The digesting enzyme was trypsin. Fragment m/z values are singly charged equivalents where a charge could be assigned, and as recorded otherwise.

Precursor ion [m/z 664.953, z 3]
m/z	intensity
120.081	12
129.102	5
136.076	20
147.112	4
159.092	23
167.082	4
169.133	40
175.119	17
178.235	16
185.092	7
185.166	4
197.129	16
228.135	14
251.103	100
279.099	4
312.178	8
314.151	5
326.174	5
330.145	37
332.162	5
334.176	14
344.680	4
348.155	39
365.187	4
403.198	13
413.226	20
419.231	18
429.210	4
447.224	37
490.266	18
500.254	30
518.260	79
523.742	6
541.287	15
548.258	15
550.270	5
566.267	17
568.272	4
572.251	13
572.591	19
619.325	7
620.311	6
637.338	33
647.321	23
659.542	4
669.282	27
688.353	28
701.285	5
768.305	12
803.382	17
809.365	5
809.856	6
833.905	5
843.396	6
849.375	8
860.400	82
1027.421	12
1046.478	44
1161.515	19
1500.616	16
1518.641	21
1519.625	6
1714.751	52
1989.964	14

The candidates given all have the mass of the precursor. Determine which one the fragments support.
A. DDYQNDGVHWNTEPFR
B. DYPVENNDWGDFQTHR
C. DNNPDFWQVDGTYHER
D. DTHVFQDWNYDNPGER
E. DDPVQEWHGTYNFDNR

The peptide is DYPVENNDWGDFQTHR (B).

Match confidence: near certain, 99%
Peak identities: 251.103: a2+, 860.400: y7+, 1714.751: y14+, 1046.478: y8+, 169.133: int(PV-CO), 348.155: a3+, 688.353: y5+, 669.282: int(PVENND), 159.092: imm(W), 1518.641: y12+, 136.076: imm(Y), 413.226: y3+, 1161.515: y9+, 803.382: y6+, 175.119: y1+, 197.129: int(PV), 1500.616: y12-H2O+, 541.287: y4+, 572.251: y9-H2O++, 120.081: imm(F), 312.178: y2+, 849.375: y14-NH3++, 523.742: y8++, 809.365: y13++, 326.174: int(PVE), 701.285: b6-NH3+, 344.680: y5++, 279.099: b2+